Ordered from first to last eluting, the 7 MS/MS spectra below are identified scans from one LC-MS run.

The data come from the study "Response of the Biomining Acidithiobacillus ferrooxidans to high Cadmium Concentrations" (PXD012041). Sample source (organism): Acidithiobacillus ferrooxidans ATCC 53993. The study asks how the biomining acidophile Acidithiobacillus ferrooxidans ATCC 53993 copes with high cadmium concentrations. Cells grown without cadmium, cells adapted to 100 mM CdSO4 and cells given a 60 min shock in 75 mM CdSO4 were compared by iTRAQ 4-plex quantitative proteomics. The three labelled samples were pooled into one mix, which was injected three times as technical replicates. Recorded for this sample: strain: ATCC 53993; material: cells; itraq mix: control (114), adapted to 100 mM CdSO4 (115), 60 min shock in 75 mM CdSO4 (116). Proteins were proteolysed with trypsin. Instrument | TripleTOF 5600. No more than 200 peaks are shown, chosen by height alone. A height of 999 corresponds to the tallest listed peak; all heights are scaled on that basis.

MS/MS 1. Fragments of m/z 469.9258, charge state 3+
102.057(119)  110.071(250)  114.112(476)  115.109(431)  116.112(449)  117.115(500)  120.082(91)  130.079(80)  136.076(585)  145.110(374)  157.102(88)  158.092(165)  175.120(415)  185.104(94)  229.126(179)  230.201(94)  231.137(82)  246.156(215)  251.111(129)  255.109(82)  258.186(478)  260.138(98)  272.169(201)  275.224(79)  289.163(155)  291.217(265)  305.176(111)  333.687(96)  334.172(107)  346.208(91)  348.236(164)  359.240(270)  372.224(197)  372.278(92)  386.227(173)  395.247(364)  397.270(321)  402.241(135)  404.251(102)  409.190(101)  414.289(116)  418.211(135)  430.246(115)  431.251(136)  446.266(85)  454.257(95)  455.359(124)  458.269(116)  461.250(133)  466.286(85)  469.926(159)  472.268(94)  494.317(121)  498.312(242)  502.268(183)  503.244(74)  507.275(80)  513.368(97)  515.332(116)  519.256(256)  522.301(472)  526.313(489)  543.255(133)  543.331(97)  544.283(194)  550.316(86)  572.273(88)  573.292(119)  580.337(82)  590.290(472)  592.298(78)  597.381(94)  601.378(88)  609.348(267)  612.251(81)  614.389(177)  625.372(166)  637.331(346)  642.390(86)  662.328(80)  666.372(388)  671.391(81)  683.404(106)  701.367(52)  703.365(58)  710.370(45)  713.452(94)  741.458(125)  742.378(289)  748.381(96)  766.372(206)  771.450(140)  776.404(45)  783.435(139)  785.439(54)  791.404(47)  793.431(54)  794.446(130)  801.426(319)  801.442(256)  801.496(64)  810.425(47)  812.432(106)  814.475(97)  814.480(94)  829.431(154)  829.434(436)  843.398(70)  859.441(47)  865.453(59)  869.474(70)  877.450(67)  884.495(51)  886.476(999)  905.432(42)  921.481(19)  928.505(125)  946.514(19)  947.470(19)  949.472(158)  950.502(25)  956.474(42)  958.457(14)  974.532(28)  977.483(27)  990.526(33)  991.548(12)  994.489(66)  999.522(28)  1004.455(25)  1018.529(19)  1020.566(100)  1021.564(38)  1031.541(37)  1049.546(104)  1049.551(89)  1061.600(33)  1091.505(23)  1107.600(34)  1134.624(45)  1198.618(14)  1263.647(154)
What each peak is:
mz,ion
175.120,y1
246.156,y2
359.240,y3
522.301,y4
637.331,y5
766.372,y6
865.453,y7
994.489,y8
414.289,b2
543.331,b3
272.169,b3++
771.450,b5
386.227,b5++
886.476,b6
1049.546,b7
158.092,y1-NH3
229.126,y2-NH3
397.270,b2-NH3
526.313,b3-NH3
625.372,b4-NH3
1031.541,b7-H2O
573.292,b8-NH3++
230.201,a1
515.332,a3
469.926,prec+++
136.076,imm Y
145.110,intact tag
114.112,reporter ion
115.109,reporter ion
116.112,reporter ion
117.115,reporter ion
First choice: (+144.10)-IREVEDYLAR
ID confidence: 0.99
Not ruled out: -

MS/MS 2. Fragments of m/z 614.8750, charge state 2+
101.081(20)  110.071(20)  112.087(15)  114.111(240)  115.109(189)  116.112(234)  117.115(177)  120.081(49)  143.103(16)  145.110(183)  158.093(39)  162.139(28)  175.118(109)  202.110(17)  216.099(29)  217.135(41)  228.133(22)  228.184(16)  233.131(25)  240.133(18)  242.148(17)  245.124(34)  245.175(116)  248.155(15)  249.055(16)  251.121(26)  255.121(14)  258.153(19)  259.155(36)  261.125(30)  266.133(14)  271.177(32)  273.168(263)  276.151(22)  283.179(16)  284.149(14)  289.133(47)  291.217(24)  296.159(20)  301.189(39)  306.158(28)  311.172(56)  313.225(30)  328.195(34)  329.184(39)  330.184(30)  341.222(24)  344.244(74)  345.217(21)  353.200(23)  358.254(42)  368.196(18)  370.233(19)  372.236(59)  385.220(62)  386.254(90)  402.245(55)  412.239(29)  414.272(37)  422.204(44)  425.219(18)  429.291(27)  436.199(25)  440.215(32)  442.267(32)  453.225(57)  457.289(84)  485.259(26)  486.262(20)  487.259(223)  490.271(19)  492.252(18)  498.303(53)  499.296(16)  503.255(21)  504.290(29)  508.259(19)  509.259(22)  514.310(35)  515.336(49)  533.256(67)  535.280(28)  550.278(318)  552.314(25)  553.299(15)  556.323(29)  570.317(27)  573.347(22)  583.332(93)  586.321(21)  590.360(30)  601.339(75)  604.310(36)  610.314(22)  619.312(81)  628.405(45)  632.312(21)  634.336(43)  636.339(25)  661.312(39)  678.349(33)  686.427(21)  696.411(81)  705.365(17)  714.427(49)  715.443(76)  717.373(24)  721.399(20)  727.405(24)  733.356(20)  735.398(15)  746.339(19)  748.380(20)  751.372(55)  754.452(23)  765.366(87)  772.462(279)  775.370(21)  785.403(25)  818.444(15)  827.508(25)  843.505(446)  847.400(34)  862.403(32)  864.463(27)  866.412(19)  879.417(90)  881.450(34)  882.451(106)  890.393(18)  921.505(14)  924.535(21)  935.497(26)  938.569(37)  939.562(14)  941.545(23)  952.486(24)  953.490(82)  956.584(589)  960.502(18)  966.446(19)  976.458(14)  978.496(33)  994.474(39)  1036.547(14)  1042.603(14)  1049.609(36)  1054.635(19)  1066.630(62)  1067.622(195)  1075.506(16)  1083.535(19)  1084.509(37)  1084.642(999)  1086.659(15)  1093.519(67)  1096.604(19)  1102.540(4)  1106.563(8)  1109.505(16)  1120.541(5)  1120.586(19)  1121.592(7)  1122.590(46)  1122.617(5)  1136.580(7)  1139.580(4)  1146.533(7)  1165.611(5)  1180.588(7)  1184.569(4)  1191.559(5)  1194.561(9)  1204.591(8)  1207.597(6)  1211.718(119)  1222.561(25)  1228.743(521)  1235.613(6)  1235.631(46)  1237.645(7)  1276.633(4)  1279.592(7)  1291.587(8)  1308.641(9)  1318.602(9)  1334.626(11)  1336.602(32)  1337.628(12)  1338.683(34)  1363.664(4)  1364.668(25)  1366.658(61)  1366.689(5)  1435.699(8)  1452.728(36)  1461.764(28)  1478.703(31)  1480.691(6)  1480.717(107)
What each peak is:
mz,ion
175.118,y1
402.245,y4
515.336,y5
628.405,y6
715.443,y7
772.462,y8
843.505,y9
956.584,y10
273.168,b1
386.254,b2
457.289,b3
514.310,b4
601.339,b5
714.427,b6
827.508,b7
941.545,b9
1054.635,b10
158.093,y1-NH3
271.177,y2-NH3
328.195,y3-NH3
385.220,y4-NH3
498.303,y5-NH3
754.452,y8-H2O
938.569,y10-H2O
583.332,b5-H2O
696.411,b6-H2O
924.535,b9-NH3
245.175,a1
358.254,a2
429.291,a3
573.347,a5
686.427,a6
1228.743,prec
216.099,int(AGS)
228.133,int(IGG)
242.148,int(LAG)
329.184,int(LAGS)
112.087,imm R-NH3
145.110,intact tag
114.111,reporter ion
115.109,reporter ion
116.112,reporter ion
117.115,reporter ion
First choice: (+144.10)-QLAGSLIGGIR
ID confidence: 0.99
Not ruled out: -

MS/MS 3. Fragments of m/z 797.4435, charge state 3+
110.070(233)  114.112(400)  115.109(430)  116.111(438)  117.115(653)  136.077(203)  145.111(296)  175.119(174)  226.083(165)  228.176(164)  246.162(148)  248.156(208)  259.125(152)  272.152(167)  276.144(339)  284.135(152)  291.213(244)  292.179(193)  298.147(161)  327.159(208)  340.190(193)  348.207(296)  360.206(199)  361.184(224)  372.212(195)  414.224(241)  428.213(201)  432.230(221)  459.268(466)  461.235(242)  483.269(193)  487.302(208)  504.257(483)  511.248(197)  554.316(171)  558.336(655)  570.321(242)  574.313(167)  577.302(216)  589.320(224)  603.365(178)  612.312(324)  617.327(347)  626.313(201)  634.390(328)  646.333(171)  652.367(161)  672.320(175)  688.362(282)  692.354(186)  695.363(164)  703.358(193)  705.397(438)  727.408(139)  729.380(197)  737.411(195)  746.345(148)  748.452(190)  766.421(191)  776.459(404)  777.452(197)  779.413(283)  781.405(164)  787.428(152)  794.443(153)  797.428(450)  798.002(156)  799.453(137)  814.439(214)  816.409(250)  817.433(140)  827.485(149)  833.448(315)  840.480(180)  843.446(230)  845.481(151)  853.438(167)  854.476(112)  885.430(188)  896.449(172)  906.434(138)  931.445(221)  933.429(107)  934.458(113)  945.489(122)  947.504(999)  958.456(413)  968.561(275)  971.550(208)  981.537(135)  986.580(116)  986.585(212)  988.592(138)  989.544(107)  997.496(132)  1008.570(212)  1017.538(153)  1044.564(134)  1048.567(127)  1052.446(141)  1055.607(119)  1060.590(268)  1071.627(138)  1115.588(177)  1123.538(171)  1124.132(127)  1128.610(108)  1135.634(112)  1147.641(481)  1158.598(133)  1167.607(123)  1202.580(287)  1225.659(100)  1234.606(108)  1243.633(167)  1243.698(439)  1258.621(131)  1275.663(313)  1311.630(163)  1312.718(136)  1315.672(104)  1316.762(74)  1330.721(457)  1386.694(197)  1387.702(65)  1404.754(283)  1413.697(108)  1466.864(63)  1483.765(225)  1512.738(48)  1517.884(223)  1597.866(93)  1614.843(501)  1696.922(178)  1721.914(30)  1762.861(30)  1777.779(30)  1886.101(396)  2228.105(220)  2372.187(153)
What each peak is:
mz,ion
175.119,y1
487.302,y4
705.397,y6
833.448,y7
947.504,y8
1060.590,y9
1147.641,y10
574.313,y10++
1275.663,y11
1614.843,y14
276.144,b1
504.257,b3
776.459,b4
986.585,b6
1243.698,b8
1330.721,b9
779.413,b11++
843.446,b12++
617.327,y5-NH3
688.362,y6-NH3
1386.694,y12-H2O
1225.659,b8-H2O
1312.718,b9-H2O
248.156,a1
114.112,reporter ion
115.109,reporter ion
116.111,reporter ion
117.115,reporter ion
1387.702,y12-H2O isotope
First choice: (+144.10)-MIDK(+144.10)PLEQSINQAFQIAR
ID confidence: 0.98
Not ruled out: -

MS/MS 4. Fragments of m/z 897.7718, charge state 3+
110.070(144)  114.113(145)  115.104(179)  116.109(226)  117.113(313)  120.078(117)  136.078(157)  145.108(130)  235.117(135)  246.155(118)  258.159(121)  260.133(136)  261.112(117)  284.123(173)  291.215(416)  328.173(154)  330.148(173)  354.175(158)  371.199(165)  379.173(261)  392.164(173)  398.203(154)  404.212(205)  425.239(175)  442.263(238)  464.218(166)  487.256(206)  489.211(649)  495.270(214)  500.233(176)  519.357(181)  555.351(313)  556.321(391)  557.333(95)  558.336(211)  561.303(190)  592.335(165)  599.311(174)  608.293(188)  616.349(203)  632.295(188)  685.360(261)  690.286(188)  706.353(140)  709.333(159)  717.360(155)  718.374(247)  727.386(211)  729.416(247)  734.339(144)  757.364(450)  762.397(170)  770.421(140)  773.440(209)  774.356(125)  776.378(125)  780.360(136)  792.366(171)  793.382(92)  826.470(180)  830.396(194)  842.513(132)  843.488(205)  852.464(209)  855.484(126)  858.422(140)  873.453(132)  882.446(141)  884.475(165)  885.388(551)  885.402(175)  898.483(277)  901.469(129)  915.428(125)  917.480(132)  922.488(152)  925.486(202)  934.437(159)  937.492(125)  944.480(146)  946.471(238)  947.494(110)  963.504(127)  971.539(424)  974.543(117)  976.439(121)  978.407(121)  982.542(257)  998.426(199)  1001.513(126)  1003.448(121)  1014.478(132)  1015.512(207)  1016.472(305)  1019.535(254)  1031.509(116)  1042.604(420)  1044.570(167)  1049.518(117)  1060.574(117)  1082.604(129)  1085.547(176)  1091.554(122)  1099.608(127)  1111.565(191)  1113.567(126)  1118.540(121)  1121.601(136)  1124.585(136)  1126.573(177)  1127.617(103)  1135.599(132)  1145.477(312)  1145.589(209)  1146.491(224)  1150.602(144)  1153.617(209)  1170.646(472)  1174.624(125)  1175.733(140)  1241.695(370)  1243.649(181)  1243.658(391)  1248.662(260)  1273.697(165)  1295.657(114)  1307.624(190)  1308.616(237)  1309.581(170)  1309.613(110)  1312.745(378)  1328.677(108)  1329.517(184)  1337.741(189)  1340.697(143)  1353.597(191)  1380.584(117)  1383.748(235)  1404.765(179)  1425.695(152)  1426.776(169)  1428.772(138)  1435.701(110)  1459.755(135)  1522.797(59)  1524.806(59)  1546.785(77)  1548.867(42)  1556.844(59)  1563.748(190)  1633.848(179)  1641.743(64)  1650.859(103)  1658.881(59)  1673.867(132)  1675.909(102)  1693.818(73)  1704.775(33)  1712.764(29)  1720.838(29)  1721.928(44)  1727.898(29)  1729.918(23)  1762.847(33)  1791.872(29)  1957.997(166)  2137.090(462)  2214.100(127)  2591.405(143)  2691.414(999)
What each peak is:
mz,ion
246.155,y2
616.349,y5
729.416,y6
842.513,y7
971.539,y8
1042.604,y9
1170.646,y10
1241.695,y11
1312.745,y12
1383.748,y13
404.212,b3
379.173,b6++
885.402,b7
1145.477,b9
690.286,b11++
599.311,y5-NH3
1153.617,y10-NH3
998.426,b8-H2O
110.070,imm H
136.078,imm Y
145.108,intact tag
114.113,reporter ion
115.104,reporter ion
116.109,reporter ion
117.113,reporter ion
First choice: (+144.10)-MAGHTDQMEYAAAQAELLEQIAR
ID confidence: 0.99
Not ruled out: -

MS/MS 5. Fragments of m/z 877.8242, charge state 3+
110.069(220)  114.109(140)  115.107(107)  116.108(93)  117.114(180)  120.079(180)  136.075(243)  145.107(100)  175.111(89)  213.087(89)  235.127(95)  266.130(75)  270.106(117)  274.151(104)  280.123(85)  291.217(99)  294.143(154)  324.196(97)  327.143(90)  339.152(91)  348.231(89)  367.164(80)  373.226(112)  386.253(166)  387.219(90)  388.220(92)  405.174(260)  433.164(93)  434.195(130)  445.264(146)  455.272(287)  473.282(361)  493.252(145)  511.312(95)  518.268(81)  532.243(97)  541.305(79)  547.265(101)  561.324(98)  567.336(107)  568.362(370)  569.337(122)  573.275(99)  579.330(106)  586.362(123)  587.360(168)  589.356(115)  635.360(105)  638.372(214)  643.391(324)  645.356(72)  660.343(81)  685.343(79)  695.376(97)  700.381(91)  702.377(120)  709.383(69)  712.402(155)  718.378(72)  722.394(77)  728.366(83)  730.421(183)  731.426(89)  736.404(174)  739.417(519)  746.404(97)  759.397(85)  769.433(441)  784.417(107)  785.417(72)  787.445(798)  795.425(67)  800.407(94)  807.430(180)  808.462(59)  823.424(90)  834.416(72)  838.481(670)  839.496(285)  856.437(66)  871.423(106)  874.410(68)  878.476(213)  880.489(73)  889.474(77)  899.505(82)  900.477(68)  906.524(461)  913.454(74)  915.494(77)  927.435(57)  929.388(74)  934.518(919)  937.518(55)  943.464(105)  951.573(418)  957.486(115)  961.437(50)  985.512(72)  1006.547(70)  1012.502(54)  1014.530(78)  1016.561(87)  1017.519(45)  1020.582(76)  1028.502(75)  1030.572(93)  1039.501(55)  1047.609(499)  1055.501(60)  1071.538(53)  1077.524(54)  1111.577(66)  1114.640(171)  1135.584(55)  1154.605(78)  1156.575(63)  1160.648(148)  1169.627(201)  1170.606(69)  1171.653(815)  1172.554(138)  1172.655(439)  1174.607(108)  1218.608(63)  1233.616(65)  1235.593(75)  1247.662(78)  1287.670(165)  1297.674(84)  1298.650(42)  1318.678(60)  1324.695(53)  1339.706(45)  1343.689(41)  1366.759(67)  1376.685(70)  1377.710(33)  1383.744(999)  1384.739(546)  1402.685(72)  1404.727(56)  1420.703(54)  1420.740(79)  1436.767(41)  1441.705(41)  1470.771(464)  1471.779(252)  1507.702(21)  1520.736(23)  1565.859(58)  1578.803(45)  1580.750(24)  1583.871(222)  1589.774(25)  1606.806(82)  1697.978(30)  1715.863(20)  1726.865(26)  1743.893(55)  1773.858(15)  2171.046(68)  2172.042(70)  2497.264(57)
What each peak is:
mz,ion
567.336,y5
638.372,y6
739.417,y7
838.481,y8
951.573,y9
1114.640,y10
1171.653,y11
1383.744,y13
1470.771,y14
1583.871,y15
386.253,b2
473.282,b3
586.362,b4
643.391,b5
730.421,b6
787.445,b7
934.518,b8
1047.609,b9
722.394,y7-NH3
1565.859,y15-H2O
985.512,y19-H2O++
1014.530,y20-NH3++
455.272,b3-H2O
568.362,b4-H2O
569.337,b4-NH3
712.402,b6-H2O
769.433,b7-H2O
1030.572,b9-NH3
1170.606,b22-NH3++
213.087,int(PD)
270.106,int(PDG)
110.069,imm H
120.079,imm F
136.075,imm Y
114.109,reporter ion
115.107,reporter ion
116.108,reporter ion
117.114,reporter ion
731.426,b6 isotope
1172.655,y11 isotope
1384.739,y13 isotope
1471.779,y14 isotope
First choice: (+144.10)-IQSLGSGFIISPDGYIVTAGHVVR as its M+1 isotope
ID confidence: 0.90
Not ruled out: -

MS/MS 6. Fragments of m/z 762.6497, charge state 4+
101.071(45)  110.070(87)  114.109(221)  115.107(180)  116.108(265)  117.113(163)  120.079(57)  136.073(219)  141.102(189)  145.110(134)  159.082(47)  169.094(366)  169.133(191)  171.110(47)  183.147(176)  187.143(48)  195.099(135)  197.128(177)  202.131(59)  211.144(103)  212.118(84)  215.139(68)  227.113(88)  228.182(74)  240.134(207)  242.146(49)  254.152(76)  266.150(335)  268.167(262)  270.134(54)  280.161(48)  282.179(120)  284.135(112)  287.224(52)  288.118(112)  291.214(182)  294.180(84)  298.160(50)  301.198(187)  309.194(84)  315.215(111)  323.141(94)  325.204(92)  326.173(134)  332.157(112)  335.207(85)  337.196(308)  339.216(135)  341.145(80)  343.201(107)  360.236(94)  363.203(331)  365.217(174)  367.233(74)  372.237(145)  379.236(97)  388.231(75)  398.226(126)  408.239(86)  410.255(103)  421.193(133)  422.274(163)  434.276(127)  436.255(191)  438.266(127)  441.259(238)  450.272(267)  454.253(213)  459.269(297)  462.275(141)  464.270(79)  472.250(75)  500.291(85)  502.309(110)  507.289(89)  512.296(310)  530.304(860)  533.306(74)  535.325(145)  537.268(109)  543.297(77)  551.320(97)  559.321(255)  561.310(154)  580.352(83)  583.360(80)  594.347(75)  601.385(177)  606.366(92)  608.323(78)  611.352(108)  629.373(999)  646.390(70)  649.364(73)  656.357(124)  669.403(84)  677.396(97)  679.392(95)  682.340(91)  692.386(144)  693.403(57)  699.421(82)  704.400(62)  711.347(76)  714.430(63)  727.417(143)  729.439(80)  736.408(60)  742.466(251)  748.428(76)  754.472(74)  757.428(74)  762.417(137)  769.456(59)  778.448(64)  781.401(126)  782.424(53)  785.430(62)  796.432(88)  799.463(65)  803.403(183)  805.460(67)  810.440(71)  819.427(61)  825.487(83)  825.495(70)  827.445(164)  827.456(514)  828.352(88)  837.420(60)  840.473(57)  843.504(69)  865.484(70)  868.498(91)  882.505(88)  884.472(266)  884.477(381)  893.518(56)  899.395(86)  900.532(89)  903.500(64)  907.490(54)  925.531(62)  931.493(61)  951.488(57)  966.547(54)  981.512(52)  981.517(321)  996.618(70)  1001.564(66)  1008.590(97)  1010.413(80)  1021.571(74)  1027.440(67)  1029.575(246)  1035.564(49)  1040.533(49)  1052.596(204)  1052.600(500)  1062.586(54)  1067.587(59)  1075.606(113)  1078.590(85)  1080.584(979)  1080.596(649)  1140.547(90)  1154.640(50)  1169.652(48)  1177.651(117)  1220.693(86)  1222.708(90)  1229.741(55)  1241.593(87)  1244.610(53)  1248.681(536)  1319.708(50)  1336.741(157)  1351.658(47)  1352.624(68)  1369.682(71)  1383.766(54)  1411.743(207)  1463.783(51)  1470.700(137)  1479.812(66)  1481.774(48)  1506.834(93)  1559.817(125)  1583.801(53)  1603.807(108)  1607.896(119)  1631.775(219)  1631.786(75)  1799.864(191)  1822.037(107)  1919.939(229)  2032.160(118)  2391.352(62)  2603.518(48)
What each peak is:
mz,ion
227.113,y2
284.135,y3
421.193,y4
341.145,y6++
828.352,y7
899.395,y8
1027.440,y9
1140.547,y10
1241.593,y11
1470.700,y13
1919.939,y18
202.131,b1
315.215,b2
372.237,b3
459.269,b4
530.304,b5
629.373,b6
742.466,b7
843.504,b8
900.532,b9
1029.575,b10
1010.413,y9-NH3
1352.624,y12-NH3
951.488,y18-H2O++
441.259,b4-H2O
512.296,b5-H2O
611.352,b6-H2O
825.495,b8-H2O
882.505,b9-H2O
287.224,a2
502.309,a5
240.134,int(PAA)
266.150,int(PPA)
288.118,int(TGE)
294.180,int(VPP)
326.173,int(EVP)
343.201,int(ITQ)
365.217,int(VPPA)
450.272,int(PPAAI)
551.320,int(PPAAIT)
101.071,imm Q
110.070,imm H
120.079,imm F
145.110,intact tag
114.109,reporter ion
115.107,reporter ion
116.108,reporter ion
117.113,reporter ion
First choice: (+144.10)-GIGSAVITGEVPPAAITQTLQAFMEHGHA
ID confidence: 0.99
Not ruled out: -

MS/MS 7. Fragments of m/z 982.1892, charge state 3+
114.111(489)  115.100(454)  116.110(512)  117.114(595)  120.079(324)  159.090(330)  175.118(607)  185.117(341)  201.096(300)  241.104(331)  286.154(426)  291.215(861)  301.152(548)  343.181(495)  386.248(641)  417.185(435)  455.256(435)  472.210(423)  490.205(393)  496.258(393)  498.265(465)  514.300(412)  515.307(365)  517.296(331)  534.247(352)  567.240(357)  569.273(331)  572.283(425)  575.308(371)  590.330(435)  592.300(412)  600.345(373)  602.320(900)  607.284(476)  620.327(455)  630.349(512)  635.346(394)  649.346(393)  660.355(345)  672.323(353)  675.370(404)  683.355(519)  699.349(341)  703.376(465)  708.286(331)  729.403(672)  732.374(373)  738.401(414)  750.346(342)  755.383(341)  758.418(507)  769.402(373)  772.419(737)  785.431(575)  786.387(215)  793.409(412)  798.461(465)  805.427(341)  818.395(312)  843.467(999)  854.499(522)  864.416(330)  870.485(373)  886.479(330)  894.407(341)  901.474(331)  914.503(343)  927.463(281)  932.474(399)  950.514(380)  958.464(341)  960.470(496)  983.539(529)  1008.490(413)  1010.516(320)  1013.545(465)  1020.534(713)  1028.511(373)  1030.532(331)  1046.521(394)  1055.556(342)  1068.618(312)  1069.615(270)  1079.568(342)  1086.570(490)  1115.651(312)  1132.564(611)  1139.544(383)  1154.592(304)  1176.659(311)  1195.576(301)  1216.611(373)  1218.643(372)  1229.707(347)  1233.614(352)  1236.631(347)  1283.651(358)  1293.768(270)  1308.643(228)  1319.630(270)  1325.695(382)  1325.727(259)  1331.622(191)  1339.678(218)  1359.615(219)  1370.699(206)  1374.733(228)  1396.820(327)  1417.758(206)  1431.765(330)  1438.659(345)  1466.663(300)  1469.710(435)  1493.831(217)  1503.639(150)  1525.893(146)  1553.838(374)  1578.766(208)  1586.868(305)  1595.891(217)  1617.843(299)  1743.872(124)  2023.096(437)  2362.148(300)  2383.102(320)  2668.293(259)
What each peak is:
mz,ion
175.118,y1
932.474,y8
386.248,b2
602.320,b4
772.419,b6
843.467,b7
120.079,imm F
114.111,reporter ion
116.110,reporter ion
117.114,reporter ion
First choice: (+144.10)-QITDVAAIAAMVDAIVTANPQQAADFR
ID confidence: 0.90
Not ruled out: -